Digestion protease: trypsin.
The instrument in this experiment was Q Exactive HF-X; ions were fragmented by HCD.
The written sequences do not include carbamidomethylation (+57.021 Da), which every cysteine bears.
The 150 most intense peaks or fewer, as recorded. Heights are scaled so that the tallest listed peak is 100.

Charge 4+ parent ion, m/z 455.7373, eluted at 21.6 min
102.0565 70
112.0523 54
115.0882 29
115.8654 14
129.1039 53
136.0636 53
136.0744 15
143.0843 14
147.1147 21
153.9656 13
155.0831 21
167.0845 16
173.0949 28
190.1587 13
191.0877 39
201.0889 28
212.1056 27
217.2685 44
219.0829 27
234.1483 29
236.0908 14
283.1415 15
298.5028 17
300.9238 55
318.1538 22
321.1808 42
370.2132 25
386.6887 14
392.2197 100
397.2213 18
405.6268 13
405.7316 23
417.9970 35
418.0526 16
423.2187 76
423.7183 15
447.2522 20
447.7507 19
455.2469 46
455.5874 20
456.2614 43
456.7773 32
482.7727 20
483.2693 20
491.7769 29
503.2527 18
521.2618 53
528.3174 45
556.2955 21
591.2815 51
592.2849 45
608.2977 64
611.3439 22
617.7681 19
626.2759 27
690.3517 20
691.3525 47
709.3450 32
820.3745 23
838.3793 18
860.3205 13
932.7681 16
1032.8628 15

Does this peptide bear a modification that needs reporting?
Modifications to report: none.

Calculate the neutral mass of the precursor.
1818.920 Da, obtained as 4 × (m/z − 1.00728).

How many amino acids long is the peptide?
Its length is 18 residues.

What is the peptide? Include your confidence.
KKAEAPNATAETSEASSK
Probability correct: 99%
Other candidates: nothing close

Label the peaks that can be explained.
147.1147 y1; 234.1483 y2; 321.1808 y3; 392.2197 y4; 521.2618 y5; 608.2977 y6; 709.3450 y7; 838.3793 y8; 129.1039 b2 2+; 528.3174 b5; 370.2132 b7 2+; 405.7316 b8 2+; 491.7769 b10 2+; 556.2955 b11 2+; 503.2527 y5-H2O; 820.3745 y8-H2O; 397.2213 b8-NH3 2+; 447.2522 b9-H2O 2+; 482.7727 b10-H2O 2+; 483.2693 b10-NH3 2+; 283.1415 int APN; 102.0565 imm(E); 447.7507 b9-H2O 2+ isotope

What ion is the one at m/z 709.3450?
At m/z 709.3450: y7, corresponding to the last 7 residues (TSEASSK), charge 1+.

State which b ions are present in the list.
b2, b5, b7, b8, b10 and b11.